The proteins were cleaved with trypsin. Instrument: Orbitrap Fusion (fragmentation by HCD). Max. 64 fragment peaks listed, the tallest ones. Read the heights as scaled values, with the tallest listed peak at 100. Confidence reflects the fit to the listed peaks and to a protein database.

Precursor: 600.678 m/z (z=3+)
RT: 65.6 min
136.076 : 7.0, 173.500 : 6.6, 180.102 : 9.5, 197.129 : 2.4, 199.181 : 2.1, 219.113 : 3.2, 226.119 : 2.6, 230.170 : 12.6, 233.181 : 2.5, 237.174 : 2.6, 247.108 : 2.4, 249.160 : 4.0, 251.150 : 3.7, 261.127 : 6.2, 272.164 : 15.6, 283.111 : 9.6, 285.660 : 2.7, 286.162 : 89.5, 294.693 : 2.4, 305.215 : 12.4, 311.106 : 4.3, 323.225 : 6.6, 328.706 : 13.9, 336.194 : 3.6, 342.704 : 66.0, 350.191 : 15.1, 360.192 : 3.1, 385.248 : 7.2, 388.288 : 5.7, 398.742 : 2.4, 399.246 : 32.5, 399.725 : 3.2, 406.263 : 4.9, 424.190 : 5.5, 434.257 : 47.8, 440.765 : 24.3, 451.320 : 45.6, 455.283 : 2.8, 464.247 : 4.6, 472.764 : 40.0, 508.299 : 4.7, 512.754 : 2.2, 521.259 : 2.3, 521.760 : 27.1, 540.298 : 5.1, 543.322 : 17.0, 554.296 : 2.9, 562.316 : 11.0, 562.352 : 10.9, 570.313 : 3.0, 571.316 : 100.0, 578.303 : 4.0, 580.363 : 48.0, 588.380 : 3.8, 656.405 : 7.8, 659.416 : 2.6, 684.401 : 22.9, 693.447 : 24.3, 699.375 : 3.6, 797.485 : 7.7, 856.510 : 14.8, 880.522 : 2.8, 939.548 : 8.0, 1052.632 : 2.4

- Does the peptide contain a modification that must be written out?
  Yes. On the peptide: a TMTpro tag on the N-terminus, oxidation on M5 and a TMTpro tag on K9.

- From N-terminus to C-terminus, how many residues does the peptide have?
  It has 9 residues.

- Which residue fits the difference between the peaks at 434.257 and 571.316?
  Gap: 137.059 | Match: histidine (H) | Residue mass: 137.059

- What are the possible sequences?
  {"[TMTpro]-EHLLM[Oxidation]YLEK[TMTpro]": "almost certain"}

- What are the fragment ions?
  - b2, 571.316
- b2 2+, 286.162
- b3 2+, 342.704
- y2, 580.363
- b1, 434.257
- y1, 451.320
- b5 2+, 472.764
- b4 2+, 399.246
- y3, 693.447
- b3, 684.401
- a2, 543.322
- y4, 856.510
- intact tag, 305.215
- y2-H2O, 562.352
- int M[Oxidation]Y-CO, 283.111
- y5-CH4SO, 939.548
- a3, 656.405
- b4, 797.485
- imm. Y, 136.076
- int LM[Oxidation], 261.127
- int LM[Oxidation]Y, 424.190
- a1, 406.263
- int M[Oxidation]Y, 311.106
- int HL, 251.150
- b6 2+, 554.296
- b5-CH4SO, 880.522
- y6-CH4SO, 1052.632

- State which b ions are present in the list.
  b1, b2, b3, b4, b5 and b6.